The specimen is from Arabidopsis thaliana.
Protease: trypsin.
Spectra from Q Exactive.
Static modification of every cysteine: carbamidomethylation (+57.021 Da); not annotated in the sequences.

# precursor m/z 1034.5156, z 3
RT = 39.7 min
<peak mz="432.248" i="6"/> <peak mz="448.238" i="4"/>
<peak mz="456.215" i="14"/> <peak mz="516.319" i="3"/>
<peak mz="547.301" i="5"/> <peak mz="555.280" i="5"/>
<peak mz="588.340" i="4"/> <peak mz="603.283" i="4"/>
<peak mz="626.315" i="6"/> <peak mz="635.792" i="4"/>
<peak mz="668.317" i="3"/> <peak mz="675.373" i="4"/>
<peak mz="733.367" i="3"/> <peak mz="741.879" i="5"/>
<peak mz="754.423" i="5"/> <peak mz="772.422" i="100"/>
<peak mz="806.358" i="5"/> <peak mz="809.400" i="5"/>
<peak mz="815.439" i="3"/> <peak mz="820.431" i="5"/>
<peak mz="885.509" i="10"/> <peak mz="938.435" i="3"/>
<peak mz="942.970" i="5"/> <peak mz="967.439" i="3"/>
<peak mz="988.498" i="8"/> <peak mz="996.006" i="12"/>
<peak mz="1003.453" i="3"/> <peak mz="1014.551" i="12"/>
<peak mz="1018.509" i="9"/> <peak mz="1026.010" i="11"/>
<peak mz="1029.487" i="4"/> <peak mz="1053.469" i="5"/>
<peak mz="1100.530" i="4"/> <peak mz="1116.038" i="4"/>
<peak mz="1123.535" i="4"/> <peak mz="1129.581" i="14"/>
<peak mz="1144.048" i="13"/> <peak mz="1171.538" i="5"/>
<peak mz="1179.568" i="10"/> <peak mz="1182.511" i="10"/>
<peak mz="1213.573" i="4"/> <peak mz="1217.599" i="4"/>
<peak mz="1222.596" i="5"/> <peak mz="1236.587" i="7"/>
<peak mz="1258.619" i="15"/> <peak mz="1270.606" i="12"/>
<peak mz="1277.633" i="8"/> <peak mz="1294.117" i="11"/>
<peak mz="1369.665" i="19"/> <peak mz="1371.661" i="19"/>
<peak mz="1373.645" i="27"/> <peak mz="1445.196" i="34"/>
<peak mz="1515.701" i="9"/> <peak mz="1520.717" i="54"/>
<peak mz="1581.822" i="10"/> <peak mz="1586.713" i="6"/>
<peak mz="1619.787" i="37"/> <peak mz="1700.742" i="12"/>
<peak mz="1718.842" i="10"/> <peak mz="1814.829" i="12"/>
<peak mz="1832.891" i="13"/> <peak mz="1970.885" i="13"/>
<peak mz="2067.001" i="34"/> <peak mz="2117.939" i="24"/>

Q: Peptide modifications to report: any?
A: Yes, the peptide bears formylation on K4.

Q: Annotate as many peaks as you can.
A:
432.248 → y4
516.319 → b4
547.301 → int PHNVV
555.280 → int PSGVDV
588.340 → y6
626.315 → b11-H2O^2
675.373 → y7
733.367 → b13-NH3^2
741.879 → b13^2
754.423 → y8-H2O
772.422 → y8
815.439 → b7
885.509 → y9
1014.551 → y10
1018.509 → b9-NH3
1129.581 → y11
1144.048 → y21^2
1179.568 → y22^2
1236.587 → y23^2
1258.619 → y12
1371.661 → y25^2
1373.645 → y13
1445.196 → y26^2
1520.717 → y14
1581.822 → b14
1619.787 → y15
1718.842 → y16
1832.891 → y17
2067.001 → y19

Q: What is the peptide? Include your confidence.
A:
  IVFK(+27.99)NNAGYPHNVVFDEDEIPSGVDVAK, 90%

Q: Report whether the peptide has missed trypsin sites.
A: None present.

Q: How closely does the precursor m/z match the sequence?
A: Compared with the calculated m/z (1034.5120), the error amounts to +3.5 ppm.